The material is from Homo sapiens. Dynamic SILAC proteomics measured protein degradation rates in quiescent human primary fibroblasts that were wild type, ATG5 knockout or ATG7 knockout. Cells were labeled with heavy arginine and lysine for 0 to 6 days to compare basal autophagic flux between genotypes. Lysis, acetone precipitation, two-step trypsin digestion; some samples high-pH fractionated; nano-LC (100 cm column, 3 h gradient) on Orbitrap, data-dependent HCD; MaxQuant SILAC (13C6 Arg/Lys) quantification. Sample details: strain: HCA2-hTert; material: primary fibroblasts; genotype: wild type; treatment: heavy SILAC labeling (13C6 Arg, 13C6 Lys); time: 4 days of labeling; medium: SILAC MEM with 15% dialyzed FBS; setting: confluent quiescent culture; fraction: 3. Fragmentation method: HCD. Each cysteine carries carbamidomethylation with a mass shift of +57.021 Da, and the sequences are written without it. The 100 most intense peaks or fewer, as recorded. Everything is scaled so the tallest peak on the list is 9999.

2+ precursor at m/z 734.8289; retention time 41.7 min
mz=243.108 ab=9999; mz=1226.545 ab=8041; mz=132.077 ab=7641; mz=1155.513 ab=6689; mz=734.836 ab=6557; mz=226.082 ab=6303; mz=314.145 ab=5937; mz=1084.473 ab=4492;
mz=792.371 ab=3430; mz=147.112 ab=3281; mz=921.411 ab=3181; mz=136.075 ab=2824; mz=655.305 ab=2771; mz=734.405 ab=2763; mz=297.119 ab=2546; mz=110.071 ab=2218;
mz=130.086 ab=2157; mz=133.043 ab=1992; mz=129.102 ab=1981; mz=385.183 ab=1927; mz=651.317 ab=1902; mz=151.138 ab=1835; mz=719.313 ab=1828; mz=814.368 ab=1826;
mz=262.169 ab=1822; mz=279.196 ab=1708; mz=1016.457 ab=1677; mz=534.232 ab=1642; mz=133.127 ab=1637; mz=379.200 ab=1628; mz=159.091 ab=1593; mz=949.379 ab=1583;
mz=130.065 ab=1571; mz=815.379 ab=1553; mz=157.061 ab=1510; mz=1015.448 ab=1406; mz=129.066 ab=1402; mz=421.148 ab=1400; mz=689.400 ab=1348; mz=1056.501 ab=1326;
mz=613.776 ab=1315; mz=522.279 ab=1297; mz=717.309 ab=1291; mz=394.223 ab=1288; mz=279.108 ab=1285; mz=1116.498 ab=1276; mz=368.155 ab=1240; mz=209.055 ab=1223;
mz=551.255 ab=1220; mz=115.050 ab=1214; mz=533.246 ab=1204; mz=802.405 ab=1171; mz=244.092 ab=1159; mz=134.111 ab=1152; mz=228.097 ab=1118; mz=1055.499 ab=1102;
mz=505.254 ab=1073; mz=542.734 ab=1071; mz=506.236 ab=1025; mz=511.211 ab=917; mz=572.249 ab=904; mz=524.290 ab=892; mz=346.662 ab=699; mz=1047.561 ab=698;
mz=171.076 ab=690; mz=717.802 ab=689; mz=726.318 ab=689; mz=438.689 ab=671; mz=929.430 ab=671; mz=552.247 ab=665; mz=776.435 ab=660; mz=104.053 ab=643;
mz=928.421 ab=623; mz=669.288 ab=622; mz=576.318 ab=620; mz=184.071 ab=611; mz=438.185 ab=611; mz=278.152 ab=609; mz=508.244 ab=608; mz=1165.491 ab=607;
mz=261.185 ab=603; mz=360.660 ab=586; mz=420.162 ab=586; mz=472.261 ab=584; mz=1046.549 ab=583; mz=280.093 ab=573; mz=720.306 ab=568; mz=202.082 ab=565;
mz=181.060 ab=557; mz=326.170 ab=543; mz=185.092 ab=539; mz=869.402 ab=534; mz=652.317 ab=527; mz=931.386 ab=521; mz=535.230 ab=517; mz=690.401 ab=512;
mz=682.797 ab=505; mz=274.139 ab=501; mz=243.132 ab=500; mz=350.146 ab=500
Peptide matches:
#1 NQAAYEHFETMK, 0.99
Modified residues: none
Molecular formula: C64H93N17O21S
Monoisotopic mass: 1467.6453 Da
Precursor error: -1.4 ppm
Order taken from the database: N1-Q2
What each peak is: 147.112: y1 +K, 278.152: y2 +M, 379.200: y3 +T, 508.244: y4 +E, 655.305: y5 +F, 792.371: y6 +H, 921.411: y7 +E, 1084.473: y8 +Y, 1155.513: y9 +A, 1226.545: y10 +A, 613.776: y10++, 243.108: b2 +NQ, 314.145: b3 +A, 385.183: b4 +A, 129.102: y1-H2O, 130.086: y1-NH3, 534.232: y8-NH3++, 669.288: y11-NH3++, 226.082: b2-NH3, 297.119: b3-NH3, 368.155: b4-NH3, 726.318: prec-NH3++, 104.053: immonium M, 110.071: immonium H, 136.075: immonium Y